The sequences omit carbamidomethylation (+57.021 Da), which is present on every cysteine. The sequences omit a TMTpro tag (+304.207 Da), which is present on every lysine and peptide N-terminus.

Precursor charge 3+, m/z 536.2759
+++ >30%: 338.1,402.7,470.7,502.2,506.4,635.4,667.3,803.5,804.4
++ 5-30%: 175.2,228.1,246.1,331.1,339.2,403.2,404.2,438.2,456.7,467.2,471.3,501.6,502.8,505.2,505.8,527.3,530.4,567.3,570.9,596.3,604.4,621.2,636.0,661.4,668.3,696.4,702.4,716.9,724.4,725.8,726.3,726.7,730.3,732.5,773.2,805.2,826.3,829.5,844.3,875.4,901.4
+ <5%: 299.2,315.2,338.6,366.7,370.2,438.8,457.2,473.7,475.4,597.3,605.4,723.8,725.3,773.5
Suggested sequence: VAEGAAHAEEYR [firm]
Chemical formula: C63[13C]7H108N18[15N]2O23 | Intensity explained: 65% | Cleavages seen: 10 of 11 | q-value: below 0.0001 | Source protein: Alanine-rich protein (KY5_1831c, A0A291Q559) | Protein positions: 43-54 | Protein's organism: Streptomyces formicae | Stretches of unproven order: V1-A2
Ions assigned:
175.2 y1
338.1 y2
402.7 y6++
438.2 y7++
467.2 y3
470.7 b7++
473.7 y8++
475.4 b2
502.2 y9++
506.4 b8++
530.4 p-H2O+++
570.9 b9++
596.3 y4
597.3 y4 isotope
604.4 b3
605.4 b3 isotope
635.4 b10++
661.4 b4
667.3 y5
668.3 y5 isotope
716.9 b11++
732.5 b5
803.5 b6
875.4 y7

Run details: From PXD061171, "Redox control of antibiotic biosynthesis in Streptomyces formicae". Origin (species): Streptomyces formicae. Conditions of this sample: material: whole-cell biomass; medium: SFM agar; time: 5 days growth. The proteins had been digested by trypsin. Mass spectrometer Orbitrap Eclipse, fragmentation CID. Fragment masses are of low resolution, good to about 0.5 m/z.